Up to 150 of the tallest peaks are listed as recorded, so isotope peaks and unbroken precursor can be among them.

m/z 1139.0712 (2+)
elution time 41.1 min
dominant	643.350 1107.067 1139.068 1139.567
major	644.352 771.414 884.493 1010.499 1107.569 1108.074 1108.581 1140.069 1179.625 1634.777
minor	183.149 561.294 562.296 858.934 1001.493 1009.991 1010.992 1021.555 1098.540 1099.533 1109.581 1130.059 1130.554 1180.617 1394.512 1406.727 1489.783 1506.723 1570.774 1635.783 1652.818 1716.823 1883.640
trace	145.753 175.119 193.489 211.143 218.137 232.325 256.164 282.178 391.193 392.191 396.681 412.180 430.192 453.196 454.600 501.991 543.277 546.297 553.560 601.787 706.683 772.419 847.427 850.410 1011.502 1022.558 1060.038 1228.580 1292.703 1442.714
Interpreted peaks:
175.119,y1
546.297,y5
643.350,y6
771.414,y7
884.493,y8
1021.555,y9
1179.625,y11
1292.703,y12
1406.727,y13
1716.823,y15
858.934,y15(2+)
561.294,b6
1506.723,b14
1634.777,b15
1489.783,y14-64
850.410,y15-17(2+)
430.192,b5-18
543.277,b6-18
1570.774,b15-64
1107.067,prec-64(2+)
1130.059,prec-18(2+)
1139.068,prec(2+)
562.296,b6+i
644.352,y6+i
772.419,y7+i
1022.558,y9+i
1107.569,prec-64(2+)+i
1108.074,prec-64(2+)+2i
1108.581,prec-64(2+)+3i
1130.554,prec-18(2+)+i
1139.567,prec(2+)+i
1140.069,prec(2+)+2i
1635.783,b15+i
Putative IDs:
* TTSSAIYM(ox)NLASHIQPGTVNR [99%]
Calculated mass: 2276.1219 Da
Explained intensity: 80%
Backbone bonds with an ion: 10 of 20
Protein match: Transcriptional repressor p66-beta (GATAD2B, Q8WXI9)
Location: 311-331
Species: Homo sapiens
Neutral mass: 2276.128 Da

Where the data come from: Biological source: Homo sapiens. Digestion enzyme: trypsin. Fragmentation was carried out by HCD.